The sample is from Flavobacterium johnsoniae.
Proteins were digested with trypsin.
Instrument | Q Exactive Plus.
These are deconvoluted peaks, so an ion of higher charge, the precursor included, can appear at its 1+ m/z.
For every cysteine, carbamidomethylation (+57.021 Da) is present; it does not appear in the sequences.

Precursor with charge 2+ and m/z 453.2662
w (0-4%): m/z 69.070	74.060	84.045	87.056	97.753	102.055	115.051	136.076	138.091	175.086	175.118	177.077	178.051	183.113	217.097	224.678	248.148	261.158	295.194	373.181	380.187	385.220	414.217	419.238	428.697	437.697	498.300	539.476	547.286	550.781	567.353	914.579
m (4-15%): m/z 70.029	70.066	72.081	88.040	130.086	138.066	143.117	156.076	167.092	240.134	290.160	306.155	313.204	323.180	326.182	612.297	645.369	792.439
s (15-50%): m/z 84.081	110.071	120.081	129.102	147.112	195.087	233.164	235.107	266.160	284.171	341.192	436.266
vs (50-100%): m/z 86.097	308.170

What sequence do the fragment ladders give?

Neutral mass 904.518 Da (precursor m/z 453.2662, 2+).

y ladder as read from the C-terminus, with water plus a proton (19.018) as the base:
y1 147.112: +128.094 = K
y2 284.171: +137.059 = H
y3 385.220: +101.049 = T
y4 498.300: +113.080 = L/I
y5 645.369: +147.069 = F
y6 792.439: +147.070 = F
From the last y ion up to MH+: 113.09 = L/I

Spectrum assigned to IFFLTHK (calc. 904.517 Da). Caveat: nothing in these steps tells L from I.

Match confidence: 0.99
Fragment assignments: 86.097 immonium L/I | 284.171 y2 | 110.071 immonium H | 129.102 y1-18 | 120.081 immonium F | 84.081 immonium K-17 | 266.160 y2-18 | 147.112 y1 | 233.164 a2 | 645.369 y5 | 130.086 y1-17 | 792.439 y6 | 261.158 b2 | 385.220 y3 | 74.060 immonium T | 498.300 y4